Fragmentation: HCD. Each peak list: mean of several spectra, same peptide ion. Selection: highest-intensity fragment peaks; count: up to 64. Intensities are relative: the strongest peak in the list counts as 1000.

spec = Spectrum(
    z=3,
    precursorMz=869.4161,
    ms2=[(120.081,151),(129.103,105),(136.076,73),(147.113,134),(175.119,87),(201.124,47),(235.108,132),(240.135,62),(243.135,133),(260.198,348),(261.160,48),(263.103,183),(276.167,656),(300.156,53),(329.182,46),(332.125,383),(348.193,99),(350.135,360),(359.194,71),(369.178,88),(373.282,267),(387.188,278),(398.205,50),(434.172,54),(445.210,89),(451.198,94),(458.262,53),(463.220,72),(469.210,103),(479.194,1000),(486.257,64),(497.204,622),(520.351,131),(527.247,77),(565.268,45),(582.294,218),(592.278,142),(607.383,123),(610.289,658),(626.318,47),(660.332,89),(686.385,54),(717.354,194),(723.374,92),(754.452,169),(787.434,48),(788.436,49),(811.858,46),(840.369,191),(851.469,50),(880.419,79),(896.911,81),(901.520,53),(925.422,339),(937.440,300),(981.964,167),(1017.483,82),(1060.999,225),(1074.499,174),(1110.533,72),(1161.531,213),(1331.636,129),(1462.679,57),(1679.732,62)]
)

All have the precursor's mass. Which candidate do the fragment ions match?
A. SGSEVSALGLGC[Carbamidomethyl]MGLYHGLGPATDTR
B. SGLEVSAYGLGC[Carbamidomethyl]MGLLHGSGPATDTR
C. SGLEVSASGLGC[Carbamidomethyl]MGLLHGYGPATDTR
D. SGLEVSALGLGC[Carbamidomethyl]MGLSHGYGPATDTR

D, SGLEVSALGLGC[Carbamidomethyl]MGLSHGYGPATDTR. Series b and y, matched ions: 5 for A, 11 for B, 15 for C and 21 for D.

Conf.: 0.99
Matched peaks: {"175.119": "y1", "276.167": "y2", "660.332": "y6", "717.354": "y7", "880.419": "y8", "937.440": "y9", "1074.499": "y10", "1161.531": "y11", "1331.636": "y13", "1462.679": "y14", "811.858": "y15++", "1679.732": "y16", "840.369": "y16++", "896.911": "y17++", "925.422": "y18++", "981.964": "y19++", "1017.483": "y20++", "1060.999": "y21++", "1110.533": "y22++", "387.188": "b4", "486.257": "b5", "240.135": "b3-H2O", "369.178": "b4-H2O", "626.318": "b7-H2O", "359.194": "a4", "458.262": "a5", "300.156": "int. GLE", "329.182": "int. SALG", "136.076": "imm. Y"}